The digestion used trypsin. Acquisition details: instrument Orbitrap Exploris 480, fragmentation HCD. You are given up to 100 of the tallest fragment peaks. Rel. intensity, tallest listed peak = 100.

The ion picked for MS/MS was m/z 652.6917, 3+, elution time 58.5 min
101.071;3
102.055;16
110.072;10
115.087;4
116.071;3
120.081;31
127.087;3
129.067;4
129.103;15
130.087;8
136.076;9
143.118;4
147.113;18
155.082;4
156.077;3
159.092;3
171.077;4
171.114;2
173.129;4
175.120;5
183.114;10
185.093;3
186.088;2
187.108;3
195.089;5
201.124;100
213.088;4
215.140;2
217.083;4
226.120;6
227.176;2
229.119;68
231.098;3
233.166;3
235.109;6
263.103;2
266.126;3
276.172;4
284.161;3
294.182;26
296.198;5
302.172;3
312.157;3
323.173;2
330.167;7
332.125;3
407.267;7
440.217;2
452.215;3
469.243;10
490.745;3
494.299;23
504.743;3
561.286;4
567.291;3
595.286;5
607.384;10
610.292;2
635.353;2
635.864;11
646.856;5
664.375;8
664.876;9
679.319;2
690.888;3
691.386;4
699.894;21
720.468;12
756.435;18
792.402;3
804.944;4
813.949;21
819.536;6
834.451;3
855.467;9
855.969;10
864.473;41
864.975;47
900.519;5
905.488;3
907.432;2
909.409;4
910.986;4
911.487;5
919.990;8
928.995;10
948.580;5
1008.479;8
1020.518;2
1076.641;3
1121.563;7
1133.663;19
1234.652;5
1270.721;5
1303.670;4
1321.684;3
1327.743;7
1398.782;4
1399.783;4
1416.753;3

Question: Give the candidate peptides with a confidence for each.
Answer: VETDLAGHGQEVLISLFK
Probability: 0.99

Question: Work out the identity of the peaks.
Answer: 101.071 = immonium Q; 102.055 = immonium E; 110.072 = immonium H; 120.081 = immonium F; 129.067 = int AG; 129.103 = y1-H2O; 130.087 = y1-NH3; 147.113 = y1; 186.088 = int GQ; 195.089 = int GH; 201.124 = a2; 213.088 = int ET-H2O; 217.083 = int TD; 227.176 = int LI; 229.119 = b2; 231.098 = int ET; 266.126 = int AGH; 276.172 = y2-H2O; 294.182 = y2; 302.172 = a3; 312.157 = b3-H2O; 330.167 = b3; 407.267 = y3; 494.299 = y4; 504.743 = b10²⁺; 607.384 = y5; 635.864 = y11²⁺; 664.375 = y12²⁺; 664.876 = y12²⁺ iso1; 690.888 = y13-H2O²⁺; 691.386 = y13-NH3²⁺; 699.894 = y13²⁺; 720.468 = y6; 756.435 = y14²⁺; 804.944 = y15-H2O²⁺; 813.949 = y15²⁺; 819.536 = y7; 855.467 = y16-H2O²⁺; 855.969 = y16-H2O²⁺ iso1; 864.473 = y16²⁺; 864.975 = y16²⁺ iso1; 919.990 = y17-H2O²⁺; 928.995 = y17²⁺; 948.580 = y8; 1008.479 = b10; 1076.641 = y9; 1133.663 = y10; 1270.721 = y11; 1327.743 = y12; 1398.782 = y13; 1399.783 = y13 iso1

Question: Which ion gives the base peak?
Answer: For m/z 201.124, the assignment is a2: the first 2 residues (VE), charge 1+, minus CO.